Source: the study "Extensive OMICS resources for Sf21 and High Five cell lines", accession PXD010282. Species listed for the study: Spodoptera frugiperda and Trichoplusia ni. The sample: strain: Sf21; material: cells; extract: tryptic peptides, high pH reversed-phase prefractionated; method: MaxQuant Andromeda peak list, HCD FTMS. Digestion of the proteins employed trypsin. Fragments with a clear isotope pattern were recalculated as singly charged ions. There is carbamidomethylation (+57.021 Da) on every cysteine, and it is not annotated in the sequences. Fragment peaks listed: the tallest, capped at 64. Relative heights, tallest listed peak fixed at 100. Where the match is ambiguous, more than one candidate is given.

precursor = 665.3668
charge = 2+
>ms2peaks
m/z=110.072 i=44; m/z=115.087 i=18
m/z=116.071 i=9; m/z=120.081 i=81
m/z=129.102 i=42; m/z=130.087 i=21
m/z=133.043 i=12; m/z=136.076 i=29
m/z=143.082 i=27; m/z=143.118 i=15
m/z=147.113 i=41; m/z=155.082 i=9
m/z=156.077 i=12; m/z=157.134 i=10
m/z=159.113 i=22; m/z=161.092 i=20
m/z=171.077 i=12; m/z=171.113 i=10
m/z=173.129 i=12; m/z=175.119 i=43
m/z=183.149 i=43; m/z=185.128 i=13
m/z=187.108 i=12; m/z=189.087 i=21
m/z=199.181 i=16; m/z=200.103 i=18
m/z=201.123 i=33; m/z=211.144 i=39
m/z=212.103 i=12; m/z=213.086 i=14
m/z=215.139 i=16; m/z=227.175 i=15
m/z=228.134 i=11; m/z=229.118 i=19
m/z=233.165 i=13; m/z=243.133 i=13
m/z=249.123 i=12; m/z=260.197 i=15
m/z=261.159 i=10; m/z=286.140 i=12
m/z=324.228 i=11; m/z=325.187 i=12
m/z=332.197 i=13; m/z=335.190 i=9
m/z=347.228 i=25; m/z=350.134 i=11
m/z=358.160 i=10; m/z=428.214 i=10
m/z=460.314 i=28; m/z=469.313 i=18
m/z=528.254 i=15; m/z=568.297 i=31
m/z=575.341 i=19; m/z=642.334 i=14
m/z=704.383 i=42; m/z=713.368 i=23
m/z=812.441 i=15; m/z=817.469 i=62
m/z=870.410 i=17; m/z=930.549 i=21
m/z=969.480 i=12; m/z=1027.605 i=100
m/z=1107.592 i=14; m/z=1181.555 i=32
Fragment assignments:
- y1 +K, 147.113
- y2 +L, 260.197
- y3 +S, 347.228
- y4 +I, 460.314
- y5 +D, 575.341
- y6 +E, 704.383
- y7 +I, 817.469
- y8 +L, 930.549
- y9 +P, 1027.605
- b2 +TS, 189.087
- y1-H2O, 129.102
- y1-NH3, 130.087
- b2-H2O, 171.077
- a2, 161.092
- int(PLI), 324.228
- int(NPL), 325.187
- int(IED), 358.160
- int(PLIED), 568.297
Match: TSNPLIEDISLK, 99%
PTMs: none; Monoisotopic mass: 1328.7187 Da; Precursor error: +0.2 ppm; Intensity explained: 38%; From protein: Mitochondrial outer membrane protein SLC25A46 (LOC118274043, A0A2H1W9F0); Location: 273-284; Observed mass: 1328.719 Da; Order taken from the database: T1-S2